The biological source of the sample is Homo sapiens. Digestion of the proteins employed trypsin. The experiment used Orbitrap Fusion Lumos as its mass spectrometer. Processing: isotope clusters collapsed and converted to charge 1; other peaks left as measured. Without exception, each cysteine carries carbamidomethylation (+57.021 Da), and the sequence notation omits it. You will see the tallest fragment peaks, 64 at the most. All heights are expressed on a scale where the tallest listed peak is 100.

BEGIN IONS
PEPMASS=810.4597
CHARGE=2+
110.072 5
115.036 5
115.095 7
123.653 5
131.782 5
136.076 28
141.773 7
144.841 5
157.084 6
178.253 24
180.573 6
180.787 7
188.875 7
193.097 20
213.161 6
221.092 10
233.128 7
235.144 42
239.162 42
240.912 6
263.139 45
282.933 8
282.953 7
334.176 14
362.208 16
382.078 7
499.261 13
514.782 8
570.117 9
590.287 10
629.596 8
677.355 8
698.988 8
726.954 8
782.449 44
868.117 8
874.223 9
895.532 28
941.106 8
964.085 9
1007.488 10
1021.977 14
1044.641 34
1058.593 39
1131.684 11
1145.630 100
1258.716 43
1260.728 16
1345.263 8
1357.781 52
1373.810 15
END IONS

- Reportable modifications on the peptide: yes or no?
  Yes, the peptide has a heavy SILAC label on K14.

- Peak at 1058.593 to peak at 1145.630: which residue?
  Spacing 87.037 -> serine (S), residue mass 87.032.

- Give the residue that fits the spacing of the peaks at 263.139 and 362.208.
  Spacing 99.069 -> valine (V), residue mass 99.068.

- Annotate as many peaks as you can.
  y4 (499.261); y7 (782.449); y8 (895.532); y9 (1058.593); y10 (1145.630); y11 (1258.716); y12 (1357.781); b2 (263.139); b3 (362.208); a2 (235.144); int. VL (213.161); int. YLG (334.176); imm(Y) (136.076)

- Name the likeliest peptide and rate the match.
  YVVLSYLGLLSQEK[+8.0142] (prob. 99%)